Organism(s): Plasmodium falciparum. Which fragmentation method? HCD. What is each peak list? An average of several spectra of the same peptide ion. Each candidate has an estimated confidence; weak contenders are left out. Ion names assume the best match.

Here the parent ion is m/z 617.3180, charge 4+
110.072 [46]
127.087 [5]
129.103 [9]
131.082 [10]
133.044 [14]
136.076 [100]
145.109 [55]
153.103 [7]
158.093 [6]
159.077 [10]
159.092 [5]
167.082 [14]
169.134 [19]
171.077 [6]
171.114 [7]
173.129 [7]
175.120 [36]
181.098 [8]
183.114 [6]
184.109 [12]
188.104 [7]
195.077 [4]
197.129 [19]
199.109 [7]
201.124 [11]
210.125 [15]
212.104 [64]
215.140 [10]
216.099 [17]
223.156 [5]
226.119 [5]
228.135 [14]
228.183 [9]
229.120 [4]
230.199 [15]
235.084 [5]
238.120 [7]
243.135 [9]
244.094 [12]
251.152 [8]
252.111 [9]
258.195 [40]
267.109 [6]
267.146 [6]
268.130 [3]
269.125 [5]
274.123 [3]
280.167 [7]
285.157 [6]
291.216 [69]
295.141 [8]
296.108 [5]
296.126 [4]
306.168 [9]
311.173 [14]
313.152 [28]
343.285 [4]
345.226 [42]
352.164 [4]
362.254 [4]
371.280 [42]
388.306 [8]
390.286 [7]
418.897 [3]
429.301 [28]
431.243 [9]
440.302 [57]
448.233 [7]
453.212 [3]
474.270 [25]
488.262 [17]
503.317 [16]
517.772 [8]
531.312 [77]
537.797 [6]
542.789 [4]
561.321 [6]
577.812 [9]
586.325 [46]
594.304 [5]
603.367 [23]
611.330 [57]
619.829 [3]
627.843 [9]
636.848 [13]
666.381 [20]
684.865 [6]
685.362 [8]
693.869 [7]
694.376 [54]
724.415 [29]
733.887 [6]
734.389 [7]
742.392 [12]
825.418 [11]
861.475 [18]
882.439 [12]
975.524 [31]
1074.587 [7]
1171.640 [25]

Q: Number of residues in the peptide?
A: Number of residues: 20.

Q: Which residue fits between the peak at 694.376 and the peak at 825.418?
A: Taking the difference yields 131.042, in agreement with methionine (M), residue mass 131.040.

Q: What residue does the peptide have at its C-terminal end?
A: Arginine (R).

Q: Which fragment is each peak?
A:
175.120  y1
345.226  y3
474.270  y4
611.330  y5
306.168  y5++
724.415  y6
861.475  y7
431.243  y7++
975.524  y8
488.262  y8++
1074.587  y9
537.797  y9++
1171.640  y10
586.325  y10++
636.848  y11++
693.869  y12++
742.392  y13++
258.195  b1
371.280  b2
531.312  b3
694.376  b4
825.418  b5
882.439  b6
158.093  y1-NH3
594.304  y5-NH3
577.812  y10-NH3++
627.843  y11-H2O++
684.865  y12-H2O++
685.362  y12-NH3++
733.887  y13-NH3++
230.199  a1
343.285  a2
503.317  a3
666.381  a4
131.082  internal GT-CO
159.077  internal GT
169.134  internal PV-CO
171.114  internal GI
181.098  internal TP-H2O
184.109  internal PN-CO
188.104  internal NT-CO
197.129  internal PV
199.109  internal TP
212.104  internal PN
216.099  internal NT
223.156  internal HL-CO
251.152  internal HL
252.111  internal NH
267.109  internal HE
274.123  internal IC[+57.0215]
295.141  internal TPN-H2O
311.173  internal PVN
313.152  internal TPN
448.233  internal PVNH
561.321  internal PVNHL
110.072  H immonium
133.044  C(cam) immonium
136.076  Y immonium
145.109  whole tag
734.389  y13-NH3++ isotope

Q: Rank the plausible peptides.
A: [+144.1021]-LIC[+57.0215]YMGTPNTPVNHLHEGIR
Match confidence: 99%
Other possibilities: none

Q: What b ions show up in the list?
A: b1, b2, b3, b4, b5 and b6.

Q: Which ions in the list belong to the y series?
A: y1, y3, y4, y5, y6, y7, y8, y9, y10, y11, y12 and y13.

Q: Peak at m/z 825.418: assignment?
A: The m/z 825.418 peak is b5, meaning the first 5 residues (LICYM), charge 1+.